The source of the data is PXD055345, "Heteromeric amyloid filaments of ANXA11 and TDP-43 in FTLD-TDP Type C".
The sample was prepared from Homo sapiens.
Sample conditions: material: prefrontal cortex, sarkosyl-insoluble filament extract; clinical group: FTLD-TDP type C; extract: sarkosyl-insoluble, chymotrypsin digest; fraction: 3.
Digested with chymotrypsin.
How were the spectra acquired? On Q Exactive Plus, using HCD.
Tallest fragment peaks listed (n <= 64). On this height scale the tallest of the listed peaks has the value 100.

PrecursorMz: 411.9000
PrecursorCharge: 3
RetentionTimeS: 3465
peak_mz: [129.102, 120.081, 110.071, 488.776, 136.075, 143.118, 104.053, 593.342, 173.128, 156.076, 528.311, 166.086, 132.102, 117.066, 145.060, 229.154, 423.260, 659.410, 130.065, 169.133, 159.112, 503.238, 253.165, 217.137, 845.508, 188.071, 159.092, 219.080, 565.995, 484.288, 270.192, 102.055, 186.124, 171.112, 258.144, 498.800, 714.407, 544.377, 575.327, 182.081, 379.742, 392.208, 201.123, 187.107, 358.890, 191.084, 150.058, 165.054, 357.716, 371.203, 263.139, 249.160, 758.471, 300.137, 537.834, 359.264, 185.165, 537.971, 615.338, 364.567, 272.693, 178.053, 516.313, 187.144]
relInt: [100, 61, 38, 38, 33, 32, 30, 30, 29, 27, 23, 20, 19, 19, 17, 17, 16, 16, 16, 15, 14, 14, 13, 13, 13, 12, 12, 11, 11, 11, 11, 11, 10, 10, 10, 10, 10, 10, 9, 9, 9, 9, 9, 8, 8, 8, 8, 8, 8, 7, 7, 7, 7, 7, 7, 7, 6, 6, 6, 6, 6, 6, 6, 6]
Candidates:
  SGIMSVN[+0.9840]GKKVL | almost certain
Formula: C53H96N14O17S; Precursor mass error: -1.4 ppm; Explained intensity: 22%; Bonds covered: 8 of 11; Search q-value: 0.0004; Residues the ladder does not order: S1-G2, G8-K9, K10-V11
Annotated peaks: 104.053 imm M; 117.066 a2; 132.102 y1; 145.060 b2; 258.144 b3; 272.693 y5²⁺; 359.264 y3; 379.742 y7²⁺; 423.260 y8²⁺; 488.776 y9²⁺; 544.377 y5; 659.410 y6; 758.471 y7; 845.508 y8